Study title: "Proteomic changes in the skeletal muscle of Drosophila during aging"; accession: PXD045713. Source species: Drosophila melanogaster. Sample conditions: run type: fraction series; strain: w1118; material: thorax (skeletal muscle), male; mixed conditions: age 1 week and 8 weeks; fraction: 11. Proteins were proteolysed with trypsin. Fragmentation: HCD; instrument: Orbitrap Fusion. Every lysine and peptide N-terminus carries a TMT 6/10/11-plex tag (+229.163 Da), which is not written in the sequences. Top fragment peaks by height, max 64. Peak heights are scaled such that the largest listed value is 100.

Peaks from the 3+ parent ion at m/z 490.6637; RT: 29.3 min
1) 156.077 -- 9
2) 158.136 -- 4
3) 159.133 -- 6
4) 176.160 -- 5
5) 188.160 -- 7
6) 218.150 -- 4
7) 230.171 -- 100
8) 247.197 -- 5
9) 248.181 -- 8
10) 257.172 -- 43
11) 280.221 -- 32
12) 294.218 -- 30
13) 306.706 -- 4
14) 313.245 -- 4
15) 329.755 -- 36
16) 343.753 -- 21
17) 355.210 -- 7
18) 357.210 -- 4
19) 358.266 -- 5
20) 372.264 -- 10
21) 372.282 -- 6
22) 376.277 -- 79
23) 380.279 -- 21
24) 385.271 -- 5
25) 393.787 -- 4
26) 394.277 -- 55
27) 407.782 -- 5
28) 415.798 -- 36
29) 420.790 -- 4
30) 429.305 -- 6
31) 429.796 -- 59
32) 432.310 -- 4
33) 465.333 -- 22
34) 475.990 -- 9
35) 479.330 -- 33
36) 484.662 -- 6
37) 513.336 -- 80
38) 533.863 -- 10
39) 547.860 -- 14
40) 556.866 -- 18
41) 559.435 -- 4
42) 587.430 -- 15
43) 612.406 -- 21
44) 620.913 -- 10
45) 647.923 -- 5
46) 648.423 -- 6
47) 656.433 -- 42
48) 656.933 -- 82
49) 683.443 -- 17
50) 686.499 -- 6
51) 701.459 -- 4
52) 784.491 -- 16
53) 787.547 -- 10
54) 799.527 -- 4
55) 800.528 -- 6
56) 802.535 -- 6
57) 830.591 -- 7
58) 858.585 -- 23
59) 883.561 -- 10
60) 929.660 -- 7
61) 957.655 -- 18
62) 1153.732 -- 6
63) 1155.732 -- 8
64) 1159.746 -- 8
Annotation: {"y1 +K": 376.277, "y2 +H": 513.336, "y2^2": 257.172, "y3 +V": 612.406, "y3^2": 306.706, "y4 +A": 683.443, "y5 +T": 784.491, "y6 +V": 883.561, "b1 +K": 587.430, "b1^2": 294.218, "b2 +V": 686.499, "b2^2": 343.753, "b3 +T": 787.547, "b3^2": 394.277, "b4 +A": 858.585, "b4^2": 429.796, "b5 +V": 957.655, "b5^2": 479.330, "b6^2 +H": 547.860, "y1-H2O": 358.266, "b3-H2O^2": 385.271, "b4-H2O^2": 420.790, "a1": 559.435, "a4": 830.591, "a5": 929.660, "precursor-H2O^3": 484.662, "tag ion": 230.171}
Possible peptides:
* KVTAVHK (very strong, 99%)
Modifications: only the fixed ones
Elemental formula: C59[13C]12H123N14[15N]3O15
Monoisotopic mass: 1468.9698 Da
Backbone bonds with an ion: 6 of 6
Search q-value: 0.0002